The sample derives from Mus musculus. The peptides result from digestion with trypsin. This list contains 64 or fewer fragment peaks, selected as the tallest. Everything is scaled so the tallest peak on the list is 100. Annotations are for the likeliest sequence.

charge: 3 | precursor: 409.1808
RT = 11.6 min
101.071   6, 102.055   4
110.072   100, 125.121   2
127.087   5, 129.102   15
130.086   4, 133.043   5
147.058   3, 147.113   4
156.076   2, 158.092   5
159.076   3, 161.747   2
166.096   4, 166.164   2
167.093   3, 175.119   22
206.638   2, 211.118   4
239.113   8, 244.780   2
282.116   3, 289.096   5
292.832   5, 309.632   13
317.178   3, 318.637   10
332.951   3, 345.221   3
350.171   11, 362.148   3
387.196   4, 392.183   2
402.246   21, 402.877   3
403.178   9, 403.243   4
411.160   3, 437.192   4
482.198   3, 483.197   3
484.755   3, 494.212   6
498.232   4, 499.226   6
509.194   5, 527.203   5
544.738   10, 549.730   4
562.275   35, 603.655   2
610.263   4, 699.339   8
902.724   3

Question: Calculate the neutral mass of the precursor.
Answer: Computed: 1224.521 Da. Method: (m/z − 1.00728) × 3.

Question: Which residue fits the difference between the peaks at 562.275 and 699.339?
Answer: The match is histidine (H): gap 137.064, residue mass 137.059.

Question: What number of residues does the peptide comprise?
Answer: 11 residues in total.

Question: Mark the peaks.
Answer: y1 +R 175.119; y3 +AV 345.221; y4 +G 402.246; y5 +C[Carbamidomethyl] 562.275; y6 +H 699.339; y6²⁺ 350.171; y7²⁺ +C[Propionamide] 437.192; y9²⁺ +GG 494.212; y10²⁺ +T 544.738; b2 +HT 239.113; b5 +GGC[Propionamide] 527.203; y1-NH3 158.092; b5-H2O 509.194; a2 211.118; parent-H2O³⁺ 403.178; internal-TG 159.076; internal-GGC[Propionamide] 289.096; immonium H 110.072; immonium C(cam) 133.043

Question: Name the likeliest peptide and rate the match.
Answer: HTGGC[Propionamide]HC[Carbamidomethyl]GAVR
How sure: highly likely, 90%
Other possibilities: none found

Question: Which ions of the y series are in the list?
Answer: y1, y3, y4, y5, y6, y7, y9 and y10.

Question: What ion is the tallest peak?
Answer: The m/z 110.072 peak is immonium H, meaning the immonium ion of histidine.

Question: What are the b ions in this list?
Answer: b2 and b5.